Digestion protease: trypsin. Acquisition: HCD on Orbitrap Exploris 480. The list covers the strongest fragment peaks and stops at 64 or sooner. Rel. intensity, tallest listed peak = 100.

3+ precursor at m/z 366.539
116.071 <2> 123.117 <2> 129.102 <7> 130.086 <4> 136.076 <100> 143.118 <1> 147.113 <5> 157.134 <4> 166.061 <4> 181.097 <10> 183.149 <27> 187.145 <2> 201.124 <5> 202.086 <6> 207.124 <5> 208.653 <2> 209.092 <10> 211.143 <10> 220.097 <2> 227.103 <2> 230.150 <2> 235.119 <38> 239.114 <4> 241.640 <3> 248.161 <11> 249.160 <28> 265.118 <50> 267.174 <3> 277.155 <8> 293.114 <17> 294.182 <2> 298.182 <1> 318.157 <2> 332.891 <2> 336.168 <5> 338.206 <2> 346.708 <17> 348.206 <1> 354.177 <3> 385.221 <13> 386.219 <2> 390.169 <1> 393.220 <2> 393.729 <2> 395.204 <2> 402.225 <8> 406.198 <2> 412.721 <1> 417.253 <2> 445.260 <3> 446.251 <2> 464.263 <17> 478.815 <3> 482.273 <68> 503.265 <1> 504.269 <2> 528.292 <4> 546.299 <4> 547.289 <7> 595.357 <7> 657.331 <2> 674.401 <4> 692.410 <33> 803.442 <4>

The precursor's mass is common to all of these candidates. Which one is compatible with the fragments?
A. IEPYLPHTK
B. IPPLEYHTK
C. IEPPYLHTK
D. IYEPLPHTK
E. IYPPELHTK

D. Match counts for b and y ions: 7 for A, 4 for B, 3 for C, 11 for D and 4 for E.

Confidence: 99%
Fragment annotation:
m/z 147.113: y1
m/z 248.161: y2
m/z 385.221: y3
m/z 482.273: y4
m/z 241.640: y4++
m/z 595.357: y5
m/z 298.182: y5++
m/z 692.410: y6
m/z 346.708: y6++
m/z 277.155: b2
m/z 406.198: b3
m/z 129.102: y1-H2O
m/z 130.086: y1-NH3
m/z 230.150: y2-H2O
m/z 116.071: y2-NH3++
m/z 464.263: y4-H2O
m/z 674.401: y6-H2O
m/z 803.442: y7-H2O
m/z 402.225: y7-H2O++
m/z 249.160: a2
m/z 183.149: PL-CO internal
m/z 207.124: PH-CO internal
m/z 209.092: EP-H2O internal
m/z 211.143: PL internal
m/z 227.103: EP internal
m/z 235.119: PH internal
m/z 239.114: HT internal
m/z 265.118: YE-CO internal
m/z 293.114: YE internal
m/z 318.157: PHT-H2O internal
m/z 336.168: PHT internal
m/z 348.206: LPH internal
m/z 390.169: YEP internal
m/z 136.076: Imm-Y